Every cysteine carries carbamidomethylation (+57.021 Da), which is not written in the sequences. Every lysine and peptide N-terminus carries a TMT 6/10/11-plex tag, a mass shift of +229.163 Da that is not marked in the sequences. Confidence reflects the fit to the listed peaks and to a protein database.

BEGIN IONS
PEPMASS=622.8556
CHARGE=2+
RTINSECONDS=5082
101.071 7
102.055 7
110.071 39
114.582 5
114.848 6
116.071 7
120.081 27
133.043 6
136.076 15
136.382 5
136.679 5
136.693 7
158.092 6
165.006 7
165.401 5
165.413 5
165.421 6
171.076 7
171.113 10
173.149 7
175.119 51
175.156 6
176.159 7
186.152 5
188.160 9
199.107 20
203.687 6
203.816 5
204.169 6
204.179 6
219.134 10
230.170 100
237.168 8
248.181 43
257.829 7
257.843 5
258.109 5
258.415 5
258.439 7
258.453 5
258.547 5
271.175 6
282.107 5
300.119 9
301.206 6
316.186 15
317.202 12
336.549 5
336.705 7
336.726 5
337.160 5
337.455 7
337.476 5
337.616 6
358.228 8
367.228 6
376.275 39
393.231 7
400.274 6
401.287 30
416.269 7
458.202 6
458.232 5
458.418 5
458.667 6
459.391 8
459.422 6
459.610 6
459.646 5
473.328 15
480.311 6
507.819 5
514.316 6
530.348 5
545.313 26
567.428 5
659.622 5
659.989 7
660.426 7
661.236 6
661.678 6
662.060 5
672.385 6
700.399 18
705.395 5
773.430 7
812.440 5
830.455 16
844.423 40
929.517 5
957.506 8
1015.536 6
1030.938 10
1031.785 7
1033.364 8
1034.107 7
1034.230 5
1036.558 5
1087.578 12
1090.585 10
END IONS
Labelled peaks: {"y1 +R": 175.119, "y3 +LI": 401.287, "y6 +PSD": 700.399, "b1 +S": 317.202, "b2 +V": 416.269, "b3 +E": 545.313, "b6 +PSD": 844.423, "b7 +L": 957.506, "y1-NH3": 158.092, "y2-NH3": 271.175, "a7": 929.517, "imm E": 102.055, "cleaved tag": 230.170}
Best match: SVEPSDLIR, 0.90
Modified residues: only the fixed ones
Chemical formula: C51[13C]4H94N13[15N]O18
Theoretical neutral mass: 1243.6975 Da
Mass error: -0.7 ppm
Cleavages seen: 6 of 8
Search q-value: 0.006
Measured neutral mass: 1243.697 Da
Order not fixed by the main ion series: P4-D6

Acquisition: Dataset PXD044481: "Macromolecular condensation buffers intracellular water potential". The origin of the sample is Mus musculus. Enzyme: trypsin. Fragmentation was carried out by HCD, with Q Exactive as the instrument.